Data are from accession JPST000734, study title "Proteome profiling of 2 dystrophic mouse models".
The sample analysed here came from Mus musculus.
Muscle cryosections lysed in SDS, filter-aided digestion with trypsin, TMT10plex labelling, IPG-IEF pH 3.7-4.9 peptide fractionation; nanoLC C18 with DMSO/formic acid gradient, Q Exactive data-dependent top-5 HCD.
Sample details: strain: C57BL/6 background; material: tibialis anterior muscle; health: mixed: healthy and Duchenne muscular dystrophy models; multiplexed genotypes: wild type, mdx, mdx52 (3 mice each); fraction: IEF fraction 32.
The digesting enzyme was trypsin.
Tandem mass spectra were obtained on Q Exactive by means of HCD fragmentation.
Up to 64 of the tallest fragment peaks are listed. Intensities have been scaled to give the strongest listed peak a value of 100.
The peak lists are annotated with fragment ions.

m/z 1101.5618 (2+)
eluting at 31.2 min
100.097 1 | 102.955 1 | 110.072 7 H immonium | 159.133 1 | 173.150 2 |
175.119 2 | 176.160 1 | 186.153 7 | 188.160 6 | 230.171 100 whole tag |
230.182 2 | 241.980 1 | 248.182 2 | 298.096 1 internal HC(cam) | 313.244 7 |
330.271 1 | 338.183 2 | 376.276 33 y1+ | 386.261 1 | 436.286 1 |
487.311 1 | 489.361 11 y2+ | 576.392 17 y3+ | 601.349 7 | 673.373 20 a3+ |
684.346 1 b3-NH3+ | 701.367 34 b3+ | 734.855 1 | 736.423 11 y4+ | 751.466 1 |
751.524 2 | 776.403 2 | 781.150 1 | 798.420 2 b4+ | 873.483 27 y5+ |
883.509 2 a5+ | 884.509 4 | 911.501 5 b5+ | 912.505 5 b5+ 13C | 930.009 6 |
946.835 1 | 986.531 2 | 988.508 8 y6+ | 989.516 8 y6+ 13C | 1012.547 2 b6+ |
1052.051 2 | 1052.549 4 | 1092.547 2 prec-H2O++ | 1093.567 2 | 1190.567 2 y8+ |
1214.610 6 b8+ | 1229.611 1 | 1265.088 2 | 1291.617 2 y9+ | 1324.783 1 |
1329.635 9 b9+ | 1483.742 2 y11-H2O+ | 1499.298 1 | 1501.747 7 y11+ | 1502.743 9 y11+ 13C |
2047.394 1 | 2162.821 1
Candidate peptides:
  (tmt)-NEK(succ)PLTSDDHC(cam)SLK(tmt) | 90%
Modified residues: a TMT 6/10/11-plex tag on the N-terminus, succinylation on K3, carbamidomethylation on C11 and a TMT 6/10/11-plex tag on K14 | Monoisotopic mass: 2201.1040 Da | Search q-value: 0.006 | Source protein: Myomesin-1 (Myom1, Q62234)